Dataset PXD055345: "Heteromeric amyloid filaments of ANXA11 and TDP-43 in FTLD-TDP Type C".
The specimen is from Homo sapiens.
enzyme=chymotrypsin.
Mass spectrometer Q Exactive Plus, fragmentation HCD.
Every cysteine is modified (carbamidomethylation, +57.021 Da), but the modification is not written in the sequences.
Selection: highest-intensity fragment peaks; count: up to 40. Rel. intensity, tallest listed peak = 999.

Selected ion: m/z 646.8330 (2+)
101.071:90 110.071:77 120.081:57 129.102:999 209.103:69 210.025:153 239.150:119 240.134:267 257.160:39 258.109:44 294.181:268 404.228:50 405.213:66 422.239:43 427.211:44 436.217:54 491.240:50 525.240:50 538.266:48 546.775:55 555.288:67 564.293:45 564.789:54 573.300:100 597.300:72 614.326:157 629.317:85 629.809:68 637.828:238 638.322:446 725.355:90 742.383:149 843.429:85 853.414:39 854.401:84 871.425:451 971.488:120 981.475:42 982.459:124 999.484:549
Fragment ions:
  294.181 y2
  422.239 y3
  614.326 b5
  742.383 b6
  871.425 b7
  436.217 b7^2
  999.484 b8
  564.293 b9^2
  404.228 y3-H2O
  405.213 y3-NH3
  597.300 b5-NH3
  725.355 b6-NH3
  853.414 b7-H2O
  854.401 b7-NH3
  427.211 b7-H2O^2
  981.475 b8-H2O
  982.459 b8-NH3
  491.240 b8-H2O^2
  555.288 b9-H2O^2
  101.071 a1
  843.429 a7
  971.488 a8
  637.828 p-H2O^2
  638.322 p-NH3^2
  257.160 internal QK
  258.109 internal EQ
  120.081 immonium F
Top hit: QSRIEQEQKF
Certainty: very strong
Modifications: none
Formula: C55H89N17O19
Precursor mass error: -0.5 ppm
Matched intensity: 62%
Bond coverage: 5 of 9
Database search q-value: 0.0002